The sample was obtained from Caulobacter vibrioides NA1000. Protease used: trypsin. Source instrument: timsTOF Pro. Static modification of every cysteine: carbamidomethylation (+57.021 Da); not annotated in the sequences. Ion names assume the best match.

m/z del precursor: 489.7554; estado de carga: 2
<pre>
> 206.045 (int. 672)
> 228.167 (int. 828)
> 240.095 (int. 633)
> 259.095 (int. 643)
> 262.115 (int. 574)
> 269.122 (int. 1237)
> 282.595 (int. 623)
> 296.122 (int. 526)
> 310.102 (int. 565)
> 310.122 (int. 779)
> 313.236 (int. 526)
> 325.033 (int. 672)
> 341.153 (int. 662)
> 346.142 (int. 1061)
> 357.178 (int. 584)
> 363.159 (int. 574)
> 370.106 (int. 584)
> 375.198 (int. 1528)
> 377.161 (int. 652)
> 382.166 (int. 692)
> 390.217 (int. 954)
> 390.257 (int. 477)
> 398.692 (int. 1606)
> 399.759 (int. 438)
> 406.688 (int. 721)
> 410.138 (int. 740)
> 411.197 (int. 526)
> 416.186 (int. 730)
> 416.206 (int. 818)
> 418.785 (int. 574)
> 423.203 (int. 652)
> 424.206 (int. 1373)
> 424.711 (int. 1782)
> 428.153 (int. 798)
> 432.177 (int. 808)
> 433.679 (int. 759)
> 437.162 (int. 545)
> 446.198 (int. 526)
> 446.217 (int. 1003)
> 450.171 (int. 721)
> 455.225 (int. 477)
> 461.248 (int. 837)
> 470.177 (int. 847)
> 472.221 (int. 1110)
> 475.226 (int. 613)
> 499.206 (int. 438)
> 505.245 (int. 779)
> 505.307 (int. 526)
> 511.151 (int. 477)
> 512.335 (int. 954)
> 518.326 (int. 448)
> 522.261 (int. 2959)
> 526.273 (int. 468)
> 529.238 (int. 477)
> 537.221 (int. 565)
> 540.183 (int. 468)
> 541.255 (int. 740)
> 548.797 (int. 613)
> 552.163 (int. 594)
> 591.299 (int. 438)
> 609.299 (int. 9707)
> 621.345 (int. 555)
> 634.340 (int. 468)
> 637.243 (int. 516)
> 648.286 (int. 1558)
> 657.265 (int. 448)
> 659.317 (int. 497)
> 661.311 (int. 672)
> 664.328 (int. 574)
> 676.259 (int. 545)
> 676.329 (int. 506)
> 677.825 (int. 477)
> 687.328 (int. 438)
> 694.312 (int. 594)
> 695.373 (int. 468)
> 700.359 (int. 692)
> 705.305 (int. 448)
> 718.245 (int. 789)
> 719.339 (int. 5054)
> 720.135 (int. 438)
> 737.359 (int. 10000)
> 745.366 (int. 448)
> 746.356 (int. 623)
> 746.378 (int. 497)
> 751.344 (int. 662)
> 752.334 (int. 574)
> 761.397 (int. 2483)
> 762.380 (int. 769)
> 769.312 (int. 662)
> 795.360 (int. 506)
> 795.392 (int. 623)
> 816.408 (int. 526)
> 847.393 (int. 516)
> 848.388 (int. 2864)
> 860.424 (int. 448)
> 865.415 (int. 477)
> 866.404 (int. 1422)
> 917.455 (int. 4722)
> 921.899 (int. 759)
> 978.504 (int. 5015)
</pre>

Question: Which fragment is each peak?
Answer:
mz,ion
375.20,y3 +AER
522.26,y4 +F
609.30,y5 +S
737.36,y6 +Q
865.42,y7 +Q
505.25,y4-NH3
719.34,y6-H2O
848.39,y7-NH3
424.21,y7-H2O^2+
978.50,prec

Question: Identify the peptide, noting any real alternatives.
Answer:
  LQQSFAER [secure]

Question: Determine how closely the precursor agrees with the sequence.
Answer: The computed m/z is 489.7538; the error is therefore +3.3 ppm.

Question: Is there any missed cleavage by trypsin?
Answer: Zero missed sites.

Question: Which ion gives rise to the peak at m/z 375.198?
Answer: What appears at m/z 375.198 is y3, namely the last 3 residues (AER), charge 1+.